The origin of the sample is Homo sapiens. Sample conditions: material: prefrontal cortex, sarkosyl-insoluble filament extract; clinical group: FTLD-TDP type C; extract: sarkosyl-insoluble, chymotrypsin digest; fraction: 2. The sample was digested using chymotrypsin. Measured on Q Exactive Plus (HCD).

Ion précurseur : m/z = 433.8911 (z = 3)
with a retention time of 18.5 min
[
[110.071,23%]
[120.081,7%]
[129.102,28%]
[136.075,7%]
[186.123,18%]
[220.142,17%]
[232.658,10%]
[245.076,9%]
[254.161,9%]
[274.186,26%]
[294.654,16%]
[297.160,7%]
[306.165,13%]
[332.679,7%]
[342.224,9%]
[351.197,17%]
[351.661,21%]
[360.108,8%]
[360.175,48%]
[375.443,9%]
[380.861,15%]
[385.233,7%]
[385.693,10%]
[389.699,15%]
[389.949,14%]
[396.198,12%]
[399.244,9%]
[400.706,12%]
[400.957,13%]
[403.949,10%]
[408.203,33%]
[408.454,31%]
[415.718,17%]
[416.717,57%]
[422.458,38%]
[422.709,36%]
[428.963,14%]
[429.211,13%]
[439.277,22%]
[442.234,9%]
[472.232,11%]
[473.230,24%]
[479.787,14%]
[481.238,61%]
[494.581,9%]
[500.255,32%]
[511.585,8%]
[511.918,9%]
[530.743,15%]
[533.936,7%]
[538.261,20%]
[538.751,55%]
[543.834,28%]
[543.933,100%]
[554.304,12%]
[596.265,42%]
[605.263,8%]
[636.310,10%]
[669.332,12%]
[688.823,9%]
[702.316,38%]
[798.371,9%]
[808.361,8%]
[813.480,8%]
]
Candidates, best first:
- HRVVGDSRC[+57.0215]TL (prob. 0.60)
Precursor neutral mass: 1298.651 Da
Fragment matches: imm(H) (110.071), y5 (636.310), y7 (808.361), b6++ (332.679)